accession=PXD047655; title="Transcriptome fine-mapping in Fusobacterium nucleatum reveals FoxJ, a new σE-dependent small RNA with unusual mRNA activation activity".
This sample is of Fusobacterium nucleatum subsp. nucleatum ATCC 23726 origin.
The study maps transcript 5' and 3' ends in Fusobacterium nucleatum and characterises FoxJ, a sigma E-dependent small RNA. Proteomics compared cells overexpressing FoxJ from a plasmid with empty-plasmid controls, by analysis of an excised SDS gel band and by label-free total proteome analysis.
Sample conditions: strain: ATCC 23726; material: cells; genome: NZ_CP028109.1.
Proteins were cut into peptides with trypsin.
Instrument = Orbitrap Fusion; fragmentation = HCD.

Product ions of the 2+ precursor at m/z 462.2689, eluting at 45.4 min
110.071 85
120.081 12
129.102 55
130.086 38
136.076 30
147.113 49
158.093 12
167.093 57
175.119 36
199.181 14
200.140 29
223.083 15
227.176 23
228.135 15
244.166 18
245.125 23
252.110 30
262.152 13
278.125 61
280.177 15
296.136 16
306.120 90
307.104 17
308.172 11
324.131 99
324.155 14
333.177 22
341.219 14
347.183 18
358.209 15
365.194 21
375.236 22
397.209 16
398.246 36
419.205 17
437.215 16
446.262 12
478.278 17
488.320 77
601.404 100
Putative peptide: HNLLIGEK [99%]
Mods: none
Elemental formula: C41H70N12O12
Monoisotopic mass: 922.5236 Da
Cleavages seen: 5 of 7
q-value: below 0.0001
Taxon: Fusobacterium nucleatum
Precursor neutral mass: 922.523 Da
Annotated peaks:
110.071 85 imm. H
120.081 12 ?
129.102 55 y1-18
130.086 38 y1-17
136.076 30 ?
147.113 49 y1
158.093 12 ?
167.093 57 ?
175.119 36 ?
199.181 14 ?
200.140 29 ?
223.083 15 ?
227.176 23 ?
228.135 15 ?
244.166 18 ?
245.125 23 ?
252.110 30 b2
262.152 13 ?
278.125 61 ?
280.177 15 y5^2+
296.136 16 ?
306.120 90 ?
307.104 17 ?
308.172 11 ?
324.131 99 ?
324.155 14 ?
333.177 22 y3
341.219 14 int NLL
347.183 18 b3-18
358.209 15 ?
365.194 21 b3
375.236 22 ?
397.209 16 ?
398.246 36 ?
419.205 17 ?
437.215 16 ?
446.262 12 y4
478.278 17 b4
488.320 77 ?
601.404 100 ?